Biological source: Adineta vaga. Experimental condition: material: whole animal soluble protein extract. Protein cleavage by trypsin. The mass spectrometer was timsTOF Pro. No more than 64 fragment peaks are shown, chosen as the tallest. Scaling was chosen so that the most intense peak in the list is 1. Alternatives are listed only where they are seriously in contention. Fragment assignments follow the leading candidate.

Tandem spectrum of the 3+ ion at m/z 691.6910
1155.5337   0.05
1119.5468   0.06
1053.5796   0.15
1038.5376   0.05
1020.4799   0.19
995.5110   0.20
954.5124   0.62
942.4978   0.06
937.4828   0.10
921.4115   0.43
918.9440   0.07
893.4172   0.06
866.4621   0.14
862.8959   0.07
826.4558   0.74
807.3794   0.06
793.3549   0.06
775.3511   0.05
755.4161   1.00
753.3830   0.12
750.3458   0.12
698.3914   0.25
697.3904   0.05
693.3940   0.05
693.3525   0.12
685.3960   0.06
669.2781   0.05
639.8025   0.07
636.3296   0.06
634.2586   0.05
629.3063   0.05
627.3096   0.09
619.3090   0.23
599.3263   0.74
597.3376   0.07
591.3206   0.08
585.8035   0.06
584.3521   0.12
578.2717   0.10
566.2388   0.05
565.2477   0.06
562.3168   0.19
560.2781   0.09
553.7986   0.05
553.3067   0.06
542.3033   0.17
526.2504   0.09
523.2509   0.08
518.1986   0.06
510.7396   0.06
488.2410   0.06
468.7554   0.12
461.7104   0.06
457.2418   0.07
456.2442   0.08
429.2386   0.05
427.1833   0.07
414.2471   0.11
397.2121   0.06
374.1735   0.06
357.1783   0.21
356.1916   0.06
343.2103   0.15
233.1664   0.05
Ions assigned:
755.4161,y8
826.4558,y9
599.3263,y6
954.5124,y10
921.4115,b8
698.3914,y7
619.3090,b5
357.1783,b3
1020.4799,b9
542.3033,y5
1053.5796,y11
343.2103,y3
750.3458,b6
414.2471,y4
937.4828,y10-NH3
456.2442,b4
893.4172,a8
807.3794,b7
397.2121,y4-NH3
1119.5468,b10
356.1916,int VQAG
Ranking: {"VQEVYMGNVVQAGVGQAPAR": "almost certain"}
Mods: none
Calculated mass: 2072.0473 Da
Mass error: +1.9 ppm
Matched intensity: 63%
Cleavages seen: 15 of 19
Measured neutral mass: 2072.051 Da
Residues whose order the peaks leave open: V1-E3, P18-R20